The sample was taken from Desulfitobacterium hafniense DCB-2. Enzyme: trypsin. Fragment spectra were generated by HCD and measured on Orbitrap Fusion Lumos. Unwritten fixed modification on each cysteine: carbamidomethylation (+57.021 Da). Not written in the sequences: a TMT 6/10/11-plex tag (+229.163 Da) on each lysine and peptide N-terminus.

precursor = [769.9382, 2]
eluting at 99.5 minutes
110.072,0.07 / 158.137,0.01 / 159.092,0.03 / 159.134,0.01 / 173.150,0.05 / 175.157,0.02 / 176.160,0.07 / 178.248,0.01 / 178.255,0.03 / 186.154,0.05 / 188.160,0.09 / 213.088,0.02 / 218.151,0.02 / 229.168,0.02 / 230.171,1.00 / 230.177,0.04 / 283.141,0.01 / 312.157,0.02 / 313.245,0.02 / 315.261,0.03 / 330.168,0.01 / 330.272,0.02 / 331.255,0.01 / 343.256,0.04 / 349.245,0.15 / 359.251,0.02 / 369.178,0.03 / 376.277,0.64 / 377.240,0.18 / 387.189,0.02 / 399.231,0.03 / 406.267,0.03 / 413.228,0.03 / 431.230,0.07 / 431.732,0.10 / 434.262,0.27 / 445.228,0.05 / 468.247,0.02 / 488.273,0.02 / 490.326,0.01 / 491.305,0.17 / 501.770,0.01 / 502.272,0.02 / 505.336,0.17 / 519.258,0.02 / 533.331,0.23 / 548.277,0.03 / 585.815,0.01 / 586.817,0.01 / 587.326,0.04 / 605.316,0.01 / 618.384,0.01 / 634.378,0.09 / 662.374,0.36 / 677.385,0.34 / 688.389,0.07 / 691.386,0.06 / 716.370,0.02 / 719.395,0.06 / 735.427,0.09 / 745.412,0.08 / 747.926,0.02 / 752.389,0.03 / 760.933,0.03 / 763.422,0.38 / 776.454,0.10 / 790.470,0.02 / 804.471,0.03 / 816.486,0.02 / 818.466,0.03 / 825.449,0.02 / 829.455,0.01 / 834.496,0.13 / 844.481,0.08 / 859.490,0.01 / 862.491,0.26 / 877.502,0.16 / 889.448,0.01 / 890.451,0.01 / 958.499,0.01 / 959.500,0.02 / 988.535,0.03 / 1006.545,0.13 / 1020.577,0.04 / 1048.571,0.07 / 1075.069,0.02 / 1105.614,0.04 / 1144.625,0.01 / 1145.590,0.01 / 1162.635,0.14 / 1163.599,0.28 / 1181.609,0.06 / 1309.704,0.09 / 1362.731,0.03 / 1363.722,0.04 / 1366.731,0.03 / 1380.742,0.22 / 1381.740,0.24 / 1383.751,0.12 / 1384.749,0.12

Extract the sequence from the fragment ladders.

With m/z 769.9382 and charge 2+, the precursor has a neutral mass of 1537.862 Da.

y-ion ladder, read starting at the C-terminus, from H2O plus a proton (19.018):
y1 376.277: +357.259 = K(+229.16)
y2 491.305: +115.028 = D
y3 677.385: +186.080 = W
y4 776.454: +99.069 = V
y5 877.502: +101.048 = T
y6 1006.545: +129.043 = E
y7 1105.614: +99.069 = V
y8 1162.635: +57.021 = G
Delta (MH+ - last y): 376.23 = F with the terminal +229.16

b series, read from the N-terminus, beginning at a proton (1.007):
b1 377.240: +376.233 = F with the terminal +229.16
b2 434.262: +57.022 = G
b3 533.331: +99.069 = V
b4 662.374: +129.043 = E
b5 763.422: +101.048 = T
b6 862.491: +99.069 = V
b7 1048.571: +186.080 = W
b8 1163.599: +115.028 = D
MH+ minus water minus the last b ion: 357.26 = K(+229.16)

Match: FGVETVWDK, calculated mass 1537.855 Da.

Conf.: near certain, 99%
Ion assignments: immonium W at 159.092, cleaved tag at 230.171, int. VET-18 at 312.157, int. VET at 330.168, a1 at 349.245, y1-17 at 359.251, y1 at 376.277, b1 at 377.240, int. GVET at 387.189, a2 at 406.267, b2 at 434.262, y2 at 491.305, a3 at 505.336, b3 at 533.331, a4 at 634.378, b4 at 662.374, y3 at 677.385, a5 at 735.427, b5-18 at 745.412, precursor-18^2 at 760.933, b5 at 763.422, y4 at 776.454, a6 at 834.496, b6-18 at 844.481, y5-18 at 859.490, b6 at 862.491, y5 at 877.502, y6-18 at 988.535, y6 at 1006.545, a7 at 1020.577, b7 at 1048.571, y7 at 1105.614, y8-18 at 1144.625, b8-18 at 1145.590, y8 at 1162.635, b8 at 1163.599